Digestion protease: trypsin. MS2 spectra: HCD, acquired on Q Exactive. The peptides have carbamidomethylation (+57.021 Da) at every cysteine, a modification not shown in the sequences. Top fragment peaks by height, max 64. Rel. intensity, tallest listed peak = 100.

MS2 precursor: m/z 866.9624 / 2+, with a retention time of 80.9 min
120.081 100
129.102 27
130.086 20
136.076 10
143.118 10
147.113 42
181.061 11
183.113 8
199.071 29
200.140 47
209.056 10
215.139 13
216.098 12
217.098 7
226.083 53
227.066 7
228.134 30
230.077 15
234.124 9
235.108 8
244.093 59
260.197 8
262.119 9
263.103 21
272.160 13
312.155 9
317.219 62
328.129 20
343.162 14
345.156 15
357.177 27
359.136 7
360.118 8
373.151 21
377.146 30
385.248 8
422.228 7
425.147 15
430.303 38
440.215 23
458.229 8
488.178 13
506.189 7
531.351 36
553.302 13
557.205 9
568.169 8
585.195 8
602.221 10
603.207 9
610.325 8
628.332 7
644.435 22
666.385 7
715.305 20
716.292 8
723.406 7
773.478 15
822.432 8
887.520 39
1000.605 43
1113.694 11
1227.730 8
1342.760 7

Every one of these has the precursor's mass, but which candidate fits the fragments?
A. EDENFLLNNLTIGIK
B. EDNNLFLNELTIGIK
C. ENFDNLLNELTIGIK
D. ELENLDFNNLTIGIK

Answer: C
b and y ions matched in the spectrum: 6 for A, 9 for B, 14 for C and 6 for D.

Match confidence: 0.99
Labelled peaks: {"147.113": "y1 +K", "260.197": "y2 +I", "317.219": "y3 +G", "430.303": "y4 +I", "531.351": "y5 +T", "644.435": "y6 +L", "773.478": "y7 +E", "887.520": "y8 +N", "1000.605": "y9 +L", "1113.694": "y10 +L", "1227.730": "y11 +N", "1342.760": "y12 +D", "244.093": "b2 +EN", "506.189": "b4 +FD", "129.102": "y1-H2O", "130.086": "y1-NH3", "226.083": "b2-H2O", "227.066": "b2-NH3", "373.151": "b3-H2O", "488.178": "b4-H2O", "602.221": "b5-H2O", "603.207": "b5-NH3", "715.305": "b6-H2O", "716.292": "b6-NH3", "216.098": "a2", "200.140": "NL-CO internal", "215.139": "LT internal", "228.134": "NL internal", "230.077": "DN internal", "234.124": "NF-CO internal", "235.108": "FD-CO internal", "262.119": "NF internal", "263.103": "FD internal", "272.160": "TIG internal", "343.162": "DNL internal", "357.177": "LNE internal", "377.146": "NFD internal", "385.248": "LTIG internal", "458.229": "NELT internal", "120.081": "immonium F"}